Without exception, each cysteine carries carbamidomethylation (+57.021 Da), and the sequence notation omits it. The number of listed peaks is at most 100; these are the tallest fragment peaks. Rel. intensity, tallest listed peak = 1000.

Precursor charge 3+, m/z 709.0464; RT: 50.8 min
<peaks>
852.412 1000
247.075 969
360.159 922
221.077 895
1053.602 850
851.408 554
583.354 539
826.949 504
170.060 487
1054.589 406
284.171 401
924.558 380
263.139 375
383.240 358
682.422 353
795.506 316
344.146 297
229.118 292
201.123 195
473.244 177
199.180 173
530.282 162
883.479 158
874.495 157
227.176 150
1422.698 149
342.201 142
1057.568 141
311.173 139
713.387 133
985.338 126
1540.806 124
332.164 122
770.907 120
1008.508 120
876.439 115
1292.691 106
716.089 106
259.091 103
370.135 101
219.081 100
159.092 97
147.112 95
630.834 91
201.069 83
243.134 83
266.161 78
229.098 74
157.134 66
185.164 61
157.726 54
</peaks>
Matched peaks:
mz,ion
147.112,y1 +K
284.171,y2 +H
383.240,y3 +V
583.354,y5 +TV
682.422,y6 +V
795.506,y7 +L
924.558,y8 +E
1053.602,y9 +E
713.387,y13^2
826.949,y15^2 +LN
883.479,y16^2 +L
247.075,b2 +MD
360.159,b3 +I
473.244,b4 +L
266.161,y2-H2O
874.495,y16-H2O^2
219.081,a2
332.164,a3
199.180,internal-IL-CO
201.123,internal-TV
227.176,internal-IL
229.118,internal-DI
243.134,internal-EL
259.091,internal-EE
342.201,internal-DIL
Call: MDILLNGN(deam)TVEELVTVVHK
ID confidence: favoured, 70%
Other possibilities: MDILLN(deam)GNTVEELVTVVHK (outside chance, 30%)
Localization is not certain.
From protein: Translation factor GUF1, mitochondrial (GUF1, Q8N442)
Protein's organism: Homo sapiens
Neutral mass: 2124.117 Da

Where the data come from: The sample material stems from Homo sapiens. Experimental condition: run type: fraction series; strain: Hep3B; material: cells; health: hepatocellular carcinoma; method: Q Exactive, data-dependent LC-MS/MS; fraction: fraction 10. The technique used to fragment the peptides was HCD.